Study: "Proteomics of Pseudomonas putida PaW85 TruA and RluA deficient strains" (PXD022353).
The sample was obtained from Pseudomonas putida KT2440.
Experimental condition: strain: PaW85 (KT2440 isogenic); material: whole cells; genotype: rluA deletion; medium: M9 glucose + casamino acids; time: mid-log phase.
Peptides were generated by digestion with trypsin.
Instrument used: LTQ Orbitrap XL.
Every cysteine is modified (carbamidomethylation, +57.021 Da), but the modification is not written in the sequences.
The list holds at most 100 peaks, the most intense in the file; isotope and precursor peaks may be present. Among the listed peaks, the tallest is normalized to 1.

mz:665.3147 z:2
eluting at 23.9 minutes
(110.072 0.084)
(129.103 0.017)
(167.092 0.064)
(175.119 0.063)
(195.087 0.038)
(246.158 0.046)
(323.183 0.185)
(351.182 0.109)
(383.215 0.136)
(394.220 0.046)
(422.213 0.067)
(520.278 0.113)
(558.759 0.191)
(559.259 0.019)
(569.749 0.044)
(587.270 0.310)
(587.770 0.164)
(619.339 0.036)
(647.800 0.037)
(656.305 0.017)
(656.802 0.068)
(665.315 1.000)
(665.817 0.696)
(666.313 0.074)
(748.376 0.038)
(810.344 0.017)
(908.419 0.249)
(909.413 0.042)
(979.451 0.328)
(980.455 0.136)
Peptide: GVGHACEVHHAR [0.99]
Modifications: only the fixed ones | Molecular formula: C54H84N22O16S | Theoretical neutral mass: 1328.6156 Da | From protein: L-serine ammonia-lyase (PP_2930, Q88IR9) | Protein positions: 40-51 | Taxon: Pseudomonas putida | Neutral mass: 1328.615 Da
Ions assigned:
175.119,y1
246.158,y2
383.215,y3
520.278,y4
619.339,y5
748.376,y6
908.419,y7
979.451,y8
558.759,y9^2+
587.270,y10^2+
351.182,b4
422.213,b5
810.344,b8
129.103,a2
323.183,a4
394.220,a5
656.305,parent-H2O^2+
656.802,parent-NH3^2+
665.315,parent^2+
167.092,internal GH-CO
195.087,internal GH
110.072,Imm-H
559.259,y9^2+ isotope
587.770,y10^2+ isotope
665.817,parent^2+ isotope
666.313,parent^2+ 2nd isotope
980.455,y8 isotope